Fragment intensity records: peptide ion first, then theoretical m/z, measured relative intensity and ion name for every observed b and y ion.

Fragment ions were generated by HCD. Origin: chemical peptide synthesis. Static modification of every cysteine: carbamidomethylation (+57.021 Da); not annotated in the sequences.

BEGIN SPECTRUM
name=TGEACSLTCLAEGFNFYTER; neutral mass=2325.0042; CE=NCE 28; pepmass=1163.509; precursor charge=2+
159.076/2 = b2
175.119/15 = y1
288.119/13 = b3
304.162/10 = y2
359.156/19 = b4
405.209/36 = y3
519.187/15 = b5
568.273/29 = y4
606.219/9 = b6
715.341/25 = y5
719.303/21 = b7
820.351/16 = b8
829.384/46 = y6
976.452/18 = y7
980.381/11 = b9
984.435/9 = y16²⁺
1019.953/2 = y17²⁺
1033.474/100 = y8
1093.465/17 = b10
1162.516/72 = y9
1233.553/99 = y10
1293.545/14 = b12
1346.638/35 = y11
1497.635/1 = b14
1506.668/38 = y12
1607.716/37 = y13
1720.800/7 = y14
1807.832/7 = y15
END SPECTRUM

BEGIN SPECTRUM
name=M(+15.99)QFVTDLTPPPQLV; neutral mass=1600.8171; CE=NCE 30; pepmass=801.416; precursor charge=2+
118.086/1 = y1
231.170/6 = y2
276.101/15 = b2
423.170/19 = b3
456.282/13 = y4
522.238/11 = b4
553.334/36 = y5
623.286/4 = b5
650.387/100 = y6
738.313/5 = b6
751.435/3 = y7
851.397/3 = b7
952.444/9 = b8
1146.550/1 = b10
END SPECTRUM

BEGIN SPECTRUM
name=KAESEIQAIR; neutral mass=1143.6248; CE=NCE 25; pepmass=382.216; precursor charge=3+
175.119/24 = y1
180.124/2 = y3²⁺
200.139/3 = b2
244.153/4 = y4²⁺
273.132/1 = b5²⁺
288.203/17 = y2
300.695/4 = y5²⁺
329.182/7 = b3
329.674/1 = b6²⁺
359.240/86 = y3
416.214/10 = b4
487.299/100 = y4
545.257/94 = b5
600.383/6 = y5
658.341/25 = b6
786.399/2 = b7
END SPECTRUM

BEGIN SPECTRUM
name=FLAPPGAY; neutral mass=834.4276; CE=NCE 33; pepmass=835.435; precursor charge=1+
182.081/2 = y1
253.118/1 = y2
261.160/4 = b2
310.140/1 = y3
332.197/2 = b3
407.193/25 = y4
504.245/100 = y5
575.282/3 = y6
583.324/1 = b6
654.361/2 = b7
END SPECTRUM